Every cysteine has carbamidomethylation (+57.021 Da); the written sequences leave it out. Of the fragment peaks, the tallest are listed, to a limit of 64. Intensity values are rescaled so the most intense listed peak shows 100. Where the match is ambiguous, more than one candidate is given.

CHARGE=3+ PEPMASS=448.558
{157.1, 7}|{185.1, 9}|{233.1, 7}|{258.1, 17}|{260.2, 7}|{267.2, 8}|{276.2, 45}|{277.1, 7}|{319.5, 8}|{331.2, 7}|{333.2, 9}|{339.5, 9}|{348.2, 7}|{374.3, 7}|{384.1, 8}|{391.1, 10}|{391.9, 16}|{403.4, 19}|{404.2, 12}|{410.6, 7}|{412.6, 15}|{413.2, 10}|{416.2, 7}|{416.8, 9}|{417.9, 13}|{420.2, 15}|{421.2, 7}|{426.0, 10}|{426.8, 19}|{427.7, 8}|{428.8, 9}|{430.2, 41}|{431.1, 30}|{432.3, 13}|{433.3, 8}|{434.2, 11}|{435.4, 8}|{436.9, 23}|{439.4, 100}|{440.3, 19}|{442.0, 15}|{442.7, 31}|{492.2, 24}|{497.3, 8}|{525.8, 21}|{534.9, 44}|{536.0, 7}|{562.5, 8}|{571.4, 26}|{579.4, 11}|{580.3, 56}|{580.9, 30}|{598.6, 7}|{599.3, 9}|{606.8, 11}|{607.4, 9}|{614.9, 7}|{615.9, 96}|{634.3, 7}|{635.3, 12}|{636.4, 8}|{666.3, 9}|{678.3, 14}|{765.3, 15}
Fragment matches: y2 +EK = 276.2, y3 +D = 391.1, y4 +T = 492.2, y5 +W = 678.3, y6 +S = 765.3, y7++ +L = 439.4, y10++ +GHS = 580.3, y11++ +A = 615.9, b2 +LA = 185.1, b6 = 579.4, b7 +S = 666.3, b8++ +W = 426.8, b10++ +TD = 534.9, b11++ +E = 599.3, y2-H2O = 258.1, b8-H2O++ = 417.9, a2 = 157.1, precursor-H2O+++ = 442.7
Top hit: LAGHSLSWTDEK
Assignment confidence: secure, 99%
Also possible: none in contention
Formula: C59H90N16O20 | Calculated monoisotopic mass: 1342.6517 Da | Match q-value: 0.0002 | Neutral mass: 1342.652 Da | Specificity: one end was not made by the enzyme | Order taken from the database: G3-S5

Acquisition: Sample conditions: run type: standard; material: synthetic tryptic peptide pool. Acquisition: CID on Orbitrap Fusion ETD. Fragment tolerance: 0.5 m/z. These are synthetic peptides, not a digest.